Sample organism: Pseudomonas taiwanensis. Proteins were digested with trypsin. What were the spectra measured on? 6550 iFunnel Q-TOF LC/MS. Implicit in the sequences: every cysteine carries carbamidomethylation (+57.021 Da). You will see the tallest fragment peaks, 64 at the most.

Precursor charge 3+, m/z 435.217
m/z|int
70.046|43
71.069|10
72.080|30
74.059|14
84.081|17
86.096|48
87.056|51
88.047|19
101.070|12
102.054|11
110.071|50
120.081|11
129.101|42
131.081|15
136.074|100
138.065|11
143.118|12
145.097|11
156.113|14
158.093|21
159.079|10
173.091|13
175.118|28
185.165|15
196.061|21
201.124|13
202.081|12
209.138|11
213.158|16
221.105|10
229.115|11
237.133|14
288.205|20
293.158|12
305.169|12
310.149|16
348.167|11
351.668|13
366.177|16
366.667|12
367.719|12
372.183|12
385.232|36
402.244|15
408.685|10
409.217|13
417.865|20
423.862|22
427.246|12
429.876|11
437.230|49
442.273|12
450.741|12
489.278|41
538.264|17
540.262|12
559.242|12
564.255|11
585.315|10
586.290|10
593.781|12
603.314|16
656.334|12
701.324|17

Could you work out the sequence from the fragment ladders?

Given a precursor m/z of 435.217 and a charge of 3+, the neutral mass equals 1302.629 Da.

Stepping through the y ions from the C-terminus, beginning from water plus a proton (19.018):
y1 175.118: +156.100 = R
y2 288.205: +113.087 = L/I
y3 402.244: +114.039 = N
y4 489.278: +87.034 = S
y5 603.314: +114.036 = N
What remains between the final y ion and the whole peptide (MH+)? 700.32 = a stretch that the mass alone does not identify

The b ions, taken from the N-terminus, build up from a proton (1.007):
b2 173.091: +172.084 = a gap, perhaps A + T
b3 310.149: +137.058 = H
b4 409.217: +99.068 = V
b5 538.264: +129.047 = E
b6 701.324: +163.060 = Y

The steps fix [172.084 Da]HVEYNSNLR, where a mass stands for residues that they leave open. L = Leu or Ile.

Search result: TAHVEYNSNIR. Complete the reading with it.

172.084 = TA (calculated 172.085)
Its calculated mass is 1302.632 Da, and the precursor gives 1302.629.

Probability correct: 0.99
Assigned peaks: 72.080 immonium V; 74.059 a1; 86.096 immonium L/I; 87.056 immonium N; 102.054 immonium E; 110.071 immonium H; 136.074 immonium Y; 145.097 a2; 158.093 y1-NH3; 173.091 b2; 175.118 y1; 201.124 internal VE-CO; 202.081 internal NS; 209.138 internal HV-CO; 229.115 internal VE; 237.133 internal HV; 288.205 y2; 293.158 y5-H2O++; 310.149 b3; 348.167 internal HVE-H2O; 366.177 internal HVE; 402.244 y3; 409.217 b4; 489.278 y4; 538.264 b5; 585.315 y5-H2O; 586.290 y5-NH3; 603.314 y5; 701.324 b6